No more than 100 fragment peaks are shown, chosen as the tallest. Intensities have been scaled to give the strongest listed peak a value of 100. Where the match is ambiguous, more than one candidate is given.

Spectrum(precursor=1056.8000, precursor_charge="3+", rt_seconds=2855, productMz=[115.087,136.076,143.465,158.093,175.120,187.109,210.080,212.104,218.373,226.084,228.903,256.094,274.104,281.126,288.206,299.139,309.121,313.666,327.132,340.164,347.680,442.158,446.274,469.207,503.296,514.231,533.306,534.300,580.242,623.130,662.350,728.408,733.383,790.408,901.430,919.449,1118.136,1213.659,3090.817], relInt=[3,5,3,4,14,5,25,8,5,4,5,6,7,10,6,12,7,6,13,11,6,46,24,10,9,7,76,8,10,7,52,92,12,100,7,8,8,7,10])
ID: (+43.01)-QTRYYSPC(+57.02)EEHPAETNQNEGAESGTIR isolated at M+1
Confidence: 0.85
Runners-up: none of these (prob. 0.15)
Protein's organism: Homo sapiens
What each peak is:
175.120  y1+
288.206  y2+
446.274  y4+
533.306  y5+
662.350  y6+
733.383  y7+
790.408  y8+
919.449  y9+
158.093  y1-NH3+
901.430  y9-H2O+
256.094  b2-NH3+
274.104  internal ESG
136.076  imm(Y)

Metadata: The biological material was derived from Homo sapiens. These are HCD spectra.